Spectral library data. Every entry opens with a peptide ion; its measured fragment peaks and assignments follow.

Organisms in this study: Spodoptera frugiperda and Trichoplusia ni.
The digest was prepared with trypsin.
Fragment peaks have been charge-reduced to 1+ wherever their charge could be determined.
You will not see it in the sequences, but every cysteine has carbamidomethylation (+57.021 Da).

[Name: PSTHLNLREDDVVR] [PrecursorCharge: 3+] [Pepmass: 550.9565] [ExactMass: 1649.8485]
      Mass   Relative        ion
================================
   120.081          2
   129.102          4
   136.076          1
   139.086          2
   157.097          6         a2
   167.081          2      b2-18
   175.071          6
   175.119          9         y1
   178.236          2
   185.092          2         b2
   190.052          2
   191.117          2
   197.911          1
   203.066          2
   226.118          1
   244.130          5
   268.128          2      b3-18
   272.087          2
   326.149          1 STH internal
   369.176          2
   373.258          7         y3
   395.208          2
   399.255          1
   423.211          1
   431.720          2
   455.916          9      y11^3
   484.262          2
   488.284          6         y4
   506.929          1
   512.604          2
   539.284          4
   544.961          2  prec-18^3
   545.277          1  prec-17^3
   591.292          1
   623.343          1
   639.812          4      b11^2
   662.365          1
   669.404         17
   675.353          2
   710.373          5
   732.360          2         y6
   734.901          2
   738.883          5      b13^2
   759.873          2
   768.399          2   y13-18^2
   782.409          2
   811.428          6
   856.422          1
   880.435          4
   881.438         10
   898.446          7
   899.461          2
   912.524          2
  1037.574         17
  1066.517          2
  1115.584         11         y9
  1181.544          2
  1228.666         31        y10
  1365.731         31        y11
  1448.751          4     y12-18
  1466.774         38        y12
  1536.778          6     y13-17
  1553.804        100        y13
  1650.862         82       prec
//
How sure: confident